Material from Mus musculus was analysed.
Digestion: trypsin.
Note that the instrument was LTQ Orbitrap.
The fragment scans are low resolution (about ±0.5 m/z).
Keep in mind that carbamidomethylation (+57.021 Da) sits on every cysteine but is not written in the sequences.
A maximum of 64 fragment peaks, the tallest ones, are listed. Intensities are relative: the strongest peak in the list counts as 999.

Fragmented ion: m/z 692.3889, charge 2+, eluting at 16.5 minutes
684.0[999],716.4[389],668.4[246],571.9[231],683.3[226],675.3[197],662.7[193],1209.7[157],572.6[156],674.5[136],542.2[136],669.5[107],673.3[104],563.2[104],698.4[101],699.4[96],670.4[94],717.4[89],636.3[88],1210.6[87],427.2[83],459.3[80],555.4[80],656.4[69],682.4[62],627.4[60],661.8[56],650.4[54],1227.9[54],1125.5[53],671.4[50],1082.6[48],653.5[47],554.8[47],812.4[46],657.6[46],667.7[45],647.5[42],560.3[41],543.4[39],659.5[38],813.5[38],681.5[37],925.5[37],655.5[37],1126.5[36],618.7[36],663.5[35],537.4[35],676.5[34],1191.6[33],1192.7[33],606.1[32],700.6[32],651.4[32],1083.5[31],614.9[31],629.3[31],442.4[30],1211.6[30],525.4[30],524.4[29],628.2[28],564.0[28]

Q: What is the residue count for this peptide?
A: It contains 11 residues.

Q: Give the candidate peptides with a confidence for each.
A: [Acetyl]-AKPLTDQEKRR (prob. 98%)

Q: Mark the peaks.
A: 459.3 [y3+], 716.4 [y5+], 571.9 [y9++], 636.3 [y10++], 668.4 [b6+], 925.5 [b8+], 1209.7 [b10+], 442.4 [y3-NH3+], 698.4 [y5-H2O+], 650.4 [b6-H2O+], 1191.6 [b10-H2O+], 525.4 [a5+], 683.3 [p-H2O++], 669.5 [b6+ isotope], 717.4 [y5+ isotope], 1210.6 [b10+ isotope]

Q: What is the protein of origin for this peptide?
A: Glycogen phosphorylase, liver form (Pygl, Q9ET01), residues 2 to 12.

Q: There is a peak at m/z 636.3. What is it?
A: The ion y10++ gives the peak at m/z 636.3; it corresponds to the last 10 residues (KPLTDQEKRR), charge 2+.

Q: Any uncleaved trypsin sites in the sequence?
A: 2 left uncut: after K9 and R10.